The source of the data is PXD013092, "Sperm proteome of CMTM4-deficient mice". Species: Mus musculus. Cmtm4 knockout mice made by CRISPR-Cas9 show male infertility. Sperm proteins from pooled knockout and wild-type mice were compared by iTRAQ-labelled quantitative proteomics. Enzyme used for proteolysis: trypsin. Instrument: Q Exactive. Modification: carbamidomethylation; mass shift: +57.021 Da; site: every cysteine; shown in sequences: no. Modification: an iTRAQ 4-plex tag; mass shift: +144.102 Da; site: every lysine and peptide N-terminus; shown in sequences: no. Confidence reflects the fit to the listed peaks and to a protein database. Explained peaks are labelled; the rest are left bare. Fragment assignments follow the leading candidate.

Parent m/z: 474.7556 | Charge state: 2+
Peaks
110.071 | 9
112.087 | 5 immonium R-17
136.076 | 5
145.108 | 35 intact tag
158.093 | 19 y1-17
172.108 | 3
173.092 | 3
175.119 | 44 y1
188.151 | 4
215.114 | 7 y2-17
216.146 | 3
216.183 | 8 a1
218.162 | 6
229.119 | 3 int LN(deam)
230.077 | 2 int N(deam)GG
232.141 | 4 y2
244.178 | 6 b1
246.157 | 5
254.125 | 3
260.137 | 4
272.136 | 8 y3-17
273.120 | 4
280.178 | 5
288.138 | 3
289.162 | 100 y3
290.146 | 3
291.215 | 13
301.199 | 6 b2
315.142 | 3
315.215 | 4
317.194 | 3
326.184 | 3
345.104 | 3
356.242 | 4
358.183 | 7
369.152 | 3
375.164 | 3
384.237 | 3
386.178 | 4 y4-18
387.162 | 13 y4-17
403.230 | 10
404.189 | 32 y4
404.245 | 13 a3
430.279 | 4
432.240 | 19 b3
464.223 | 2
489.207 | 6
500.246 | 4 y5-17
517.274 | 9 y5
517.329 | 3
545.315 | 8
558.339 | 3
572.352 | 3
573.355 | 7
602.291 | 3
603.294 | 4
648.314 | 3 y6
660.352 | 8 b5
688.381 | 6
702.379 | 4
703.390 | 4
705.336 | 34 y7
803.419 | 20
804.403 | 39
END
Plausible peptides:
1. VGMLN(deam)GGR (99%)
Modified residues: deamidation on N5
Molecular formula: C36[13C]3H69N12[15N]O12S
Calculated monoisotopic mass: 947.4980 Da
Precursor mass error: -1.5 ppm
Intensity explained: 62%
Organism: Mus musculus
Observed mass: 947.497 Da